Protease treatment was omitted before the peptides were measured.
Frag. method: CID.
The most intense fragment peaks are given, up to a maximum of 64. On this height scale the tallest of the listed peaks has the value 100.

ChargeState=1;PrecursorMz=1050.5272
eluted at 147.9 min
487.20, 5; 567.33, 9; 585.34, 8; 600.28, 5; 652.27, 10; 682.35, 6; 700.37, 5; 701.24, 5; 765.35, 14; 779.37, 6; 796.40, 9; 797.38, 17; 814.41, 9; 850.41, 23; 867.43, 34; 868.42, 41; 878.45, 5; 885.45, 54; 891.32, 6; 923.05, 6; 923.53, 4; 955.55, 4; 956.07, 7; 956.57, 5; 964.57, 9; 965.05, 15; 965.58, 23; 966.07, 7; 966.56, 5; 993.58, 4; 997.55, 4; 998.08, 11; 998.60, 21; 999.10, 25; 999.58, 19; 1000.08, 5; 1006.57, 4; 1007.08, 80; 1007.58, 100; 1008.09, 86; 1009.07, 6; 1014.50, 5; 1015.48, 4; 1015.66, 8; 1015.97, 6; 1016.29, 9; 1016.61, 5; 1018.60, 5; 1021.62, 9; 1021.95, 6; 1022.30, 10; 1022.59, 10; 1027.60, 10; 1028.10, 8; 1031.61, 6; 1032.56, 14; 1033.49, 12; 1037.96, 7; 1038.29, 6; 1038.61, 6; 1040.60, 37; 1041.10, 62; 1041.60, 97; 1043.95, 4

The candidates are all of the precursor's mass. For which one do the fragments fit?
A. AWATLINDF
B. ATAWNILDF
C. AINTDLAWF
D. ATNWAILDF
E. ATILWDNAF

Candidate E. b and y ions with a match: 1 for A, 2 for B, 1 for C, 2 for D and 7 for E.

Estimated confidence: 99%
Labelled peaks: 652.27 y5; 765.35 y6; 878.45 y7; 585.34 b5; 700.37 b6; 814.41 b7; 885.45 b8; 567.33 b5-18; 682.35 b6-18; 796.40 b7-18; 797.38 b7-17; 867.43 b8-18; 868.42 b8-17; 1033.49 p-17; 487.20 int(WDNA)